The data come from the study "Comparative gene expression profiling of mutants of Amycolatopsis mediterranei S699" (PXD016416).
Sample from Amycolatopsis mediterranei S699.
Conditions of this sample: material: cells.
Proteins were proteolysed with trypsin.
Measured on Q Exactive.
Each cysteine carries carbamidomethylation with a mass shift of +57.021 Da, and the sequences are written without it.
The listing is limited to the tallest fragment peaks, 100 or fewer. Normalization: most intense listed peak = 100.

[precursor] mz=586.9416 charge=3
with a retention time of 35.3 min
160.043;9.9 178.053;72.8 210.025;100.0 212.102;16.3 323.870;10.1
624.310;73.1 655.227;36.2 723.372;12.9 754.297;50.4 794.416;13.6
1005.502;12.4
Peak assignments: internal-PN (212.102); y6 (624.310); b6 (655.227); y7 (723.372); b7 (754.297); y8 (794.416); y10 (1005.502)
Likeliest peptide: HGDTDEVPNAVGTFGSR [90%]
Modifications: none
Theoretical neutral mass: 1757.7969 Da
Precursor mass error: +3.5 ppm
Matched intensity: 53%
Bond coverage: 5 of 16
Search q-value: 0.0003
Precursor neutral mass: 1757.803 Da
Order not shown by the fragments: H1-E6, P8-N9, G12-R17